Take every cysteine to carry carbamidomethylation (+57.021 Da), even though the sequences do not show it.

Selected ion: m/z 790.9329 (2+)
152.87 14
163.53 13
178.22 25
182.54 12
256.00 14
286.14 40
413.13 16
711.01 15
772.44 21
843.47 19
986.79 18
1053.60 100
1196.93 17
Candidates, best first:
#1 DLGLEPLALAEQGVR [90%]
Modifications: none | Chemical formula: C69H117N19O23 | Calculated monoisotopic mass: 1579.8570 Da | Protein's organism: Homo sapiens | Precursor neutral mass: 1579.851 Da
What each peak is: 1053.60 y10, 286.14 b3, 772.44 y7, 843.47 y8

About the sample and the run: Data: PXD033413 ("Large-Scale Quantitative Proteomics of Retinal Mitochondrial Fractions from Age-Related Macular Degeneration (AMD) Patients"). The biological material was derived from Homo sapiens. Experimental condition: material: retinal pigment epithelium, organelle-enriched fraction; clinical group: no AMD (Minnesota Grading System stage 1). The digestion used trypsin. Note that the instrument was Orbitrap Fusion Lumos.